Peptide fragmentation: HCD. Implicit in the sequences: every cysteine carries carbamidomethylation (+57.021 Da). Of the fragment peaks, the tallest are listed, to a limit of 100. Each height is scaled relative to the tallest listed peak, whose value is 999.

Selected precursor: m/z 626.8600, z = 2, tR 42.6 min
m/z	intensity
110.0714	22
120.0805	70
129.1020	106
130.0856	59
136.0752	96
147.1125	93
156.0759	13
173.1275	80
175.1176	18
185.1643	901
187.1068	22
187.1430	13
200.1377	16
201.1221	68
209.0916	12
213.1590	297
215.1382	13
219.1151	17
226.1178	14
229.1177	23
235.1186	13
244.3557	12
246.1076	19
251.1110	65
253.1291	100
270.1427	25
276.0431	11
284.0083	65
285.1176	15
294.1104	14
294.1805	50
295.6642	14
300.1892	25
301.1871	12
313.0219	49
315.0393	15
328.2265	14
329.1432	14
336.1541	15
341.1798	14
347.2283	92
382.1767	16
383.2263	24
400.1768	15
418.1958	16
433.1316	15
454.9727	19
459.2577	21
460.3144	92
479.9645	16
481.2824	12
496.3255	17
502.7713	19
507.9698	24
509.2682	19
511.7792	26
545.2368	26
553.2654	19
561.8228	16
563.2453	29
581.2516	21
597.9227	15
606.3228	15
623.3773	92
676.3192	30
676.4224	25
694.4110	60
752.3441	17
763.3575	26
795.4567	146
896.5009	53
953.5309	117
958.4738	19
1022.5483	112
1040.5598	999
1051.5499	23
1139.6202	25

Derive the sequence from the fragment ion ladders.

The precursor ion (m/z 626.8600, charge 2+) has a neutral mass of 1251.705 Da.

y fragments, read from the C-terminus, starting with one water and one proton (19.018):
y1 147.1125: +128.0947 = K
y3 347.2283: +200.1158 = maybe L/I + S, or T + V; order not shown
y4 460.3144: +113.0861 = L/I
y5 623.3773: +163.0629 = Y
y6 694.4110: +71.0337 = A
y7 795.4567: +101.0457 = T
y8 896.5009: +101.0442 = T
y9 953.5309: +57.0300 = G
y10 1040.5598: +87.0289 = S
y11 1139.6202: +99.0604 = V
End of the y ladder to MH+: 113.09 = L/I

b ladder from the N-terminus, baseline proton = 1.007:
b2 213.1590: +212.1517 = maybe L/I + V; order not shown
b3 300.1892: +87.0302 = S

Reading, N- to C-terminus: LVSGTTAYL(200.1158 Da)K (unresolved stretches are given as masses). Leu and Ile weigh the same, so both are written L.

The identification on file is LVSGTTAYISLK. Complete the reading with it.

The gap of 200.1158 is SL, calculated 200.116.
Whole peptide: calculated 1251.707 Da, measured 1251.705.

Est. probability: 99%
Fragment matches:
1040.5598 → y10
185.1643 → a2
213.1590 → b2
795.4567 → y7
953.5309 → y9
1022.5483 → y10-H2O
129.1020 → y1-H2O
136.0752 → Imm-Y
147.1125 → y1
460.3144 → y4
623.3773 → y5
347.2283 → y3
173.1275 → int. IS-CO
201.1221 → int. IS
694.4110 → y6
130.0856 → y1-NH3
896.5009 → y8
511.7792 → y10-H2O++
300.1892 → b3
1139.6202 → y11
187.1068 → int. VS
246.1076 → int. SGT
336.1541 → int. TAY